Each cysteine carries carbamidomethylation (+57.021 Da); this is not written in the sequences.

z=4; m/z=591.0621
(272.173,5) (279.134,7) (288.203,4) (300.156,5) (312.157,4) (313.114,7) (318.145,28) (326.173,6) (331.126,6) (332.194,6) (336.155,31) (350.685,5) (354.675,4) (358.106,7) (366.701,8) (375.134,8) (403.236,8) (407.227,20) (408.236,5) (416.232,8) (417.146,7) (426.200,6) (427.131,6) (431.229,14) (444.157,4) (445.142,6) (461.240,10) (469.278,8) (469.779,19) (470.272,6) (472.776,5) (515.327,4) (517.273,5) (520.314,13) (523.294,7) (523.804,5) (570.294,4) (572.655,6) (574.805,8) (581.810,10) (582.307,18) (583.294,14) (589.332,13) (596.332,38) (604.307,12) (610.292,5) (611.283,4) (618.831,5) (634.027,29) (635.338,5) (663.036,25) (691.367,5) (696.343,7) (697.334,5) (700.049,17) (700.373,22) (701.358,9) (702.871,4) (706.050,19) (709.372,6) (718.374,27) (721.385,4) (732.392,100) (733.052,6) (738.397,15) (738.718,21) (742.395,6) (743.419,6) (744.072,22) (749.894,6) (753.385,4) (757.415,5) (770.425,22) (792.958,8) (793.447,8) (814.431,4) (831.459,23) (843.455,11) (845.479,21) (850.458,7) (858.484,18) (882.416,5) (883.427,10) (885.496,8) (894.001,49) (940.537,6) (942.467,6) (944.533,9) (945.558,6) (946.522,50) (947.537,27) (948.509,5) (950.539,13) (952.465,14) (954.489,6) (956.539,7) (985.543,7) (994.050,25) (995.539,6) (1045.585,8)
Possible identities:
1) MNESIAMVRANVTLLEKENAK (very high, 99%)
PTMs: none; Elemental formula: C99H173N29O33S2; Monoisotopic mass: 2360.2192 Da; Error: +0.0 ppm; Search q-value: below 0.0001; Neutral mass: 2360.219 Da
What each peak is: 313.114 -> NES-H2O internal | 331.126 -> NES internal | 332.194 -> y3 | 350.685 -> y6-H2O++ | 358.106 -> b3-NH3 | 375.134 -> b3 | 407.227 -> y7-H2O++ | 416.232 -> y7++ | 444.157 -> b4-H2O | 445.142 -> b4-NH3 | 461.240 -> y4 | 472.776 -> y8++ | 523.294 -> y9++ | 572.655 -> y15+++ | 589.332 -> y5 | 596.332 -> y16+++ | 634.027 -> y17+++ | 663.036 -> y18+++ | 700.373 -> y6-H2O | 701.358 -> y6-NH3 | 706.050 -> y19+++ | 718.374 -> y6 | 743.419 -> y13++ | 744.072 -> y20+++ | 792.958 -> y14++ | 814.431 -> y7-NH3 | 831.459 -> y7 | 858.484 -> y15++ | 885.496 -> y16-NH3++ | 894.001 -> y16++ | 944.533 -> y8 | 950.539 -> y17++ | 985.543 -> y18-NH3++ | 994.050 -> y18++ | 1045.585 -> y9

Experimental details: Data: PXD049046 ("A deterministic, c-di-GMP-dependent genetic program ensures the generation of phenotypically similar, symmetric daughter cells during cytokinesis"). Organism of origin: Myxococcus xanthus. Sample details: material: cells; treatment: biotin 100 µM and cephalexin 35 µg/ml; time: 4 h; medium: 1% CTT liquid medium; extract: streptavidin enrichment of biotinylated proteins, on-bead tryptic digest. For digestion, trypsin was used. Fragmentation was carried out by HCD, with Orbitrap Exploris 480 as the instrument.